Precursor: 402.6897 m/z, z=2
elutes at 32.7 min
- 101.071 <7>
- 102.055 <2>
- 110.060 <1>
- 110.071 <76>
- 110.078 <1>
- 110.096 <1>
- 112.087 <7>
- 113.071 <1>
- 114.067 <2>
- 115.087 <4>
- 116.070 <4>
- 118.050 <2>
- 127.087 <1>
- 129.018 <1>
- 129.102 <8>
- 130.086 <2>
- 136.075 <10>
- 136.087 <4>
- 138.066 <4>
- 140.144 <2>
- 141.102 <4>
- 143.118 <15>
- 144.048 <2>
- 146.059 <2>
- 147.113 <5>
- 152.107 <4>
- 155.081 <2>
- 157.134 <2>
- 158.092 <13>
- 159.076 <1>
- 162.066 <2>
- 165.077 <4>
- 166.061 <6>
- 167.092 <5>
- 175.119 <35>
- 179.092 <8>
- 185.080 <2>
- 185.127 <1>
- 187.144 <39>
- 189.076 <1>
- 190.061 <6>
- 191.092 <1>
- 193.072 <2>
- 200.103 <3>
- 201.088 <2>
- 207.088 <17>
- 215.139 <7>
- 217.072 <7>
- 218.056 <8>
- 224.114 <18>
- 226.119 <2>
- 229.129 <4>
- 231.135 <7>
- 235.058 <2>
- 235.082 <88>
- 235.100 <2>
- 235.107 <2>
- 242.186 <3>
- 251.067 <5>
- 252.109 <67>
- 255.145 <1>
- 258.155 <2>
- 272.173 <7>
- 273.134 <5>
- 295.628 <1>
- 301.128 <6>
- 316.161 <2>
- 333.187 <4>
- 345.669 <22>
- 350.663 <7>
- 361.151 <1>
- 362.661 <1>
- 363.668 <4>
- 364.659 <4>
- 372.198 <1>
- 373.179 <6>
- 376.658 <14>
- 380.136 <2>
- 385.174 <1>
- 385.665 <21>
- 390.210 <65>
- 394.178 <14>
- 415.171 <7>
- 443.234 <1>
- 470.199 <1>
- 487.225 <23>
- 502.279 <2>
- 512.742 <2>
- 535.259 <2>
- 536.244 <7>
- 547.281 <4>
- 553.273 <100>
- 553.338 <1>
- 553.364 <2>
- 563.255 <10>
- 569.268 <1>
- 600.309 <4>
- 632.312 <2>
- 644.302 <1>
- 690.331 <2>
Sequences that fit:
  NHYGSAR [98%]
Chemical formula: C33H49N13O11 | Calculated mass: 803.3674 Da | Precursor error: -3.2 ppm | Intensity explained: 62% | Backbone bonds with an ion: 5 of 6 | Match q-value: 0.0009 | Taxon: Homo sapiens | Measured neutral mass: 803.365 Da
Peak assignments:
- 110.071: imm. H
- 112.087: imm. R-NH3
- 136.075: imm. Y
- 158.092: y1-NH3
- 159.076: internal SA
- 175.119: y1
- 224.114: a2
- 229.129: y2-NH3
- 235.082: b2-NH3
- 252.109: b2
- 273.134: internal HY-CO
- 301.128: internal HY
- 316.161: y3-NH3
- 333.187: y3
- 345.669: y6++
- 372.198: y4-H2O
- 373.179: y4-NH3
- 390.210: y4
- 394.178: parent-NH3++
- 415.171: b3
- 535.259: y5-H2O
- 536.244: y5-NH3
- 553.273: y5
- 690.331: y6

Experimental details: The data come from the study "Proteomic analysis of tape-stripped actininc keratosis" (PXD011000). The biological material was derived from Homo sapiens. The study evaluates tape stripping of the stratum corneum as a non-invasive way to profile the skin proteome in actinic keratosis. Tape strips from lesional and normal skin of five patients were analysed by label-free LC-MS/MS, each in two technical replicate injections. Conditions of this sample: material: tape-stripped skin stratum corneum; clinical group: actinic keratosis. Enzyme: trypsin. Tandem mass spectra were obtained on Q Exactive by means of HCD fragmentation.